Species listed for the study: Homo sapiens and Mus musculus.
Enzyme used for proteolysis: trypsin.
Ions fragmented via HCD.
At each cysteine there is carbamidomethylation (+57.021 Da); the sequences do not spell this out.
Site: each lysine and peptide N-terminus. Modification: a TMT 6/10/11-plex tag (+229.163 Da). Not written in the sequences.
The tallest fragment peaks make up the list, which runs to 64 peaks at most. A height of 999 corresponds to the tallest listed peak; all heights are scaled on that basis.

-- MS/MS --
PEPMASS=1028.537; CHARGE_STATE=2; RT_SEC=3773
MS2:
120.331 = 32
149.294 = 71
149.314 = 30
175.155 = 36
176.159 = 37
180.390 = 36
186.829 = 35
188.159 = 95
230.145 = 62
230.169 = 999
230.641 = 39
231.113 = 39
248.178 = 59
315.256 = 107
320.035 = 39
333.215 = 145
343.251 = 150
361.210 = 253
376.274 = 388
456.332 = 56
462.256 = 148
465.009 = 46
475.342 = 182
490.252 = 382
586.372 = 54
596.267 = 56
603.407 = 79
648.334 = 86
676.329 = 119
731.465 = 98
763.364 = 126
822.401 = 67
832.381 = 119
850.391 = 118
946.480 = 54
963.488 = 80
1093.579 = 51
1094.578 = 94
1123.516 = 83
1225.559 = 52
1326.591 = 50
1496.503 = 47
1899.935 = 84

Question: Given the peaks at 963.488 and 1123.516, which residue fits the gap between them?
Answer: The distance between the peaks is 160.028, which fits the residue mass of cysteine (C) with carbamidomethylation, 160.031.

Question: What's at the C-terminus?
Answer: Residue: lysine (K).

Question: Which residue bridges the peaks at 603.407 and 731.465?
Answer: The match is glutamine (Q): gap 128.058, residue mass 128.059.

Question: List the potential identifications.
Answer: {"MEWSSICTTQQVK": "confident"}

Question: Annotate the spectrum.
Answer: cleaved tag 230.169, a(1) 333.215, b(1) 361.210, y(1) 376.274, a(2) 462.256, y(2) 475.342, b(2) 490.252, y(3)-NH3 586.372, y(3) 603.407, a(3) 648.334, b(3) 676.329, y(4) 731.465, b(4) 763.364, a(5) 822.401, b(5)-H2O 832.381, b(5) 850.391, b(6) 963.488, y(7) 1093.579, b(7) 1123.516

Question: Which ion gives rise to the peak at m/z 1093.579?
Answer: Ion y(7) is the peak at m/z 1093.579: the last 7 residues (CTTQQVK), charge 1+.